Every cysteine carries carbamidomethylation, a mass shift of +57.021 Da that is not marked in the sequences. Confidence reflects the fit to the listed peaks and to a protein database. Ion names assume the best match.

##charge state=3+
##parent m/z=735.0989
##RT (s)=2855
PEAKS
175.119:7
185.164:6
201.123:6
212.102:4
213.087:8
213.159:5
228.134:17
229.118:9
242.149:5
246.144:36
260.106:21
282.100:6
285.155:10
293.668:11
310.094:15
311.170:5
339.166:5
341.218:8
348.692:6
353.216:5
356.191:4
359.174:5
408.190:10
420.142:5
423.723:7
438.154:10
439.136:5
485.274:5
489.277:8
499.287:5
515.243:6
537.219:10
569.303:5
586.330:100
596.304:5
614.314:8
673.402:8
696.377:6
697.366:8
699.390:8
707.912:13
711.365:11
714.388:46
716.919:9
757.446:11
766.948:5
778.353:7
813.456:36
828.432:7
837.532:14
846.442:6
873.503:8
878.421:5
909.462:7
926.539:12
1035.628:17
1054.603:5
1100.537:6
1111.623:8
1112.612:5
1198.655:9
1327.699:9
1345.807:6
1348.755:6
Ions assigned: 246.144 [y2], 228.134 [b2], 285.155 [b3], 837.532 [b8], 1035.628 [b10], 1345.807 [b13], 673.402 [b13(2+)], 716.919 [b14(2+)], 873.503 [b17(2+)], 229.118 [y2-17], 1348.755 [y13-18], 707.912 [b14-18(2+)], 757.446 [b15-18(2+)], 242.149 [internal GIA], 311.170 [internal PNV], 356.191 [internal NGIA], 596.304 [internal PTPNVS]
Call: LNGIALRVPTPNVSVVDLVVQ
Conf.: 90%
Other contenders: none close
Modifications: none
Chemical formula: C99H171N27O29
Theoretical neutral mass: 2202.2736 Da
Explained intensity: 26%
Observed mass: 2202.275 Da
Order taken from the database: L1-N2, I4-V8, P9-T10, P11-V13, V15-D17, L18-V19, V20-Q21

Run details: Sample origin: Nicotiana benthamiana. Sample conditions: material: leaf; treatment: AZD-8055 (TOR inhibitor); dose: 10 µM. The peptides come from proteins digested with trypsin. Data were collected with HCD fragmentation on Q Exactive.